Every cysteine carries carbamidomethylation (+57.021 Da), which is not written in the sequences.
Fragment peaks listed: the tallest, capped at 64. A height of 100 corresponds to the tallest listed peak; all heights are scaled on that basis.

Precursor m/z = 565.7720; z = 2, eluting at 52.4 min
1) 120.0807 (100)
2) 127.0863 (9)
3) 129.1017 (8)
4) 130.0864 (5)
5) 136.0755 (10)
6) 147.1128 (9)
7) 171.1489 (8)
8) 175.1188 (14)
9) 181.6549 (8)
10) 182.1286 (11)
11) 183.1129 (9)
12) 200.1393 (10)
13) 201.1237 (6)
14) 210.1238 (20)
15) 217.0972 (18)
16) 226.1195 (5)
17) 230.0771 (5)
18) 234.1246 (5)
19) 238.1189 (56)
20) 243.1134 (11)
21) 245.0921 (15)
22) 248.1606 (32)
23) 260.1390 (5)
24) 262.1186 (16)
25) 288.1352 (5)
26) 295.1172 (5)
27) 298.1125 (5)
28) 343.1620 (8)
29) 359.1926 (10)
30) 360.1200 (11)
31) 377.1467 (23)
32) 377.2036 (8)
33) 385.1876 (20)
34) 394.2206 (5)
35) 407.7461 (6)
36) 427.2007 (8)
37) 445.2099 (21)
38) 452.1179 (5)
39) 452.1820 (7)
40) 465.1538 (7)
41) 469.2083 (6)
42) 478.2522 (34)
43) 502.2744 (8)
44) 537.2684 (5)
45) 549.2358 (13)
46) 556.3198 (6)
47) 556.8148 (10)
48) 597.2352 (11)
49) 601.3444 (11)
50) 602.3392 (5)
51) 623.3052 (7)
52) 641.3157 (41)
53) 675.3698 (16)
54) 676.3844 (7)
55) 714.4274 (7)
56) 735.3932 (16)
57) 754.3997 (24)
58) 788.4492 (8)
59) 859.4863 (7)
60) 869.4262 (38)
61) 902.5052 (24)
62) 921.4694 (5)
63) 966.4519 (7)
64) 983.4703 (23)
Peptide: FNDLYTETK - 0.99
Modifications: none
Calculated monoisotopic mass: 1129.5292 Da
Precursor error: +0.3 ppm
Bonds covered: 8 of 8
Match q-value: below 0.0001
Protein match: 3 beta-hydroxysteroid dehydrogenase/Delta 5-->4-isomerase (Rv1106c, P9WQP7)
Order not fixed by the main ion series: none
Interpreted peaks:
- y1+, 147.1128
- y2+, 248.1606
- y3+, 377.2036
- y4+, 478.2522
- y5+, 641.3157
- y6+, 754.3997
- y7+, 869.4262
- y8+, 983.4703
- b2+, 262.1186
- b3+, 377.1467
- y1-H2O+, 129.1017
- y1-NH3+, 130.0864
- y3-H2O+, 359.1926
- y5-H2O+, 623.3052
- y8-NH3+, 966.4519
- b2-NH3+, 245.0921
- b3-NH3+, 360.1200
- a2+, 234.1246
- internal ND, 230.0771
- internal NDL, 343.1620
- imm F, 120.0807
- imm Y, 136.0755
Looks chimeric with: QVSTLVNNVR (2+, m/z 565.32): y1+ 175.1188, y4+ 502.2744, y5+ 601.3444, y6+ 714.4274, y8+ 902.5052

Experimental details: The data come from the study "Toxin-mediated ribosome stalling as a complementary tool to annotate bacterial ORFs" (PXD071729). The sample originates from Mycobacterium tuberculosis H37Rv. Cleaved with trypsin. The mass spectrometer was Orbitrap Eclipse.